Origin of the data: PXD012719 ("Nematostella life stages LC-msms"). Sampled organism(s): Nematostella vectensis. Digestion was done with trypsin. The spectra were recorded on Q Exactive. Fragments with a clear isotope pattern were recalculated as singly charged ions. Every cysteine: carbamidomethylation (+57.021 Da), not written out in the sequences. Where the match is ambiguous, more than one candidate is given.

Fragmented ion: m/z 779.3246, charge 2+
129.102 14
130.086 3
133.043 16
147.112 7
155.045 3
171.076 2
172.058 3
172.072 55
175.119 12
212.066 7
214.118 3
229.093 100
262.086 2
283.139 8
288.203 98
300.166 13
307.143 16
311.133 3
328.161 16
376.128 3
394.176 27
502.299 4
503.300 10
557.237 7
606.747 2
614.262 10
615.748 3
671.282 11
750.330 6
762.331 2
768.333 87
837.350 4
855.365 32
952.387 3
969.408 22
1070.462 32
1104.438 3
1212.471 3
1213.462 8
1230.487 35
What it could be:
1) NGGVCTNSPGGYSCK	99%
Modified residues: only the fixed ones; Formula: C61H96N20O24S2; Theoretical neutral mass: 1556.6348 Da; Error: -0.1 ppm; Residues whose order the peaks leave open: N1-G2
Labelled peaks: y1-H2O at 129.102, y1-NH3 at 130.086, immonium C(cam) at 133.043, y1 at 147.112, b2-NH3 at 155.045, b2 at 172.072, b3-NH3 at 212.066, internal GGV at 214.118, b3 at 229.093, internal CT at 262.086, a4 at 300.166, y2 at 307.143, b4-NH3 at 311.133, b4 at 328.161, internal CTN at 376.128, y3 at 394.176, y4 at 557.237, y11-H2O++ at 606.747, y5 at 614.262, y11++ at 615.748, y6 at 671.282, y7-H2O at 750.330, y7 at 768.333, y8-H2O at 837.350, y8 at 855.365, y9-NH3 at 952.387, y9 at 969.408, y10 at 1070.462, y11-H2O at 1212.471, y11-NH3 at 1213.462, y11 at 1230.487